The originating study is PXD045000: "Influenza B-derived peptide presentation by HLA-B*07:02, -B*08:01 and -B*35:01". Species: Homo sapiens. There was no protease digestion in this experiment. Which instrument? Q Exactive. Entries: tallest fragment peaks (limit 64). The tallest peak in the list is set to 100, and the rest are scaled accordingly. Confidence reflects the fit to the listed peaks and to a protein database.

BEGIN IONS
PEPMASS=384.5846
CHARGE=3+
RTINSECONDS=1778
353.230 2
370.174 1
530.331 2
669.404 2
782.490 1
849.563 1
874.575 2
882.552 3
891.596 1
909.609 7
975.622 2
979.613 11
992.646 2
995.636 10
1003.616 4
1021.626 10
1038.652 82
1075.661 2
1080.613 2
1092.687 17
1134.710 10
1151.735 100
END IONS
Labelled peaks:
| m/z | ion |
|---|---|
| 353.230 | b3 |
| 530.331 | y4 |
| 669.404 | y5-17 |
| 782.490 | y6-17 |
| 874.575 | b7-17 |
| 891.596 | b7 |
| 995.636 | y8 |
| 1003.616 | b8-17 |
| 1151.735 | p |
Rank 1: RPVLRLREI 90%
Calculated mass: 1150.7299 Da
Mass error: +1.8 ppm
Bonds covered: 4 of 8
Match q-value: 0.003
Measured neutral mass: 1150.732 Da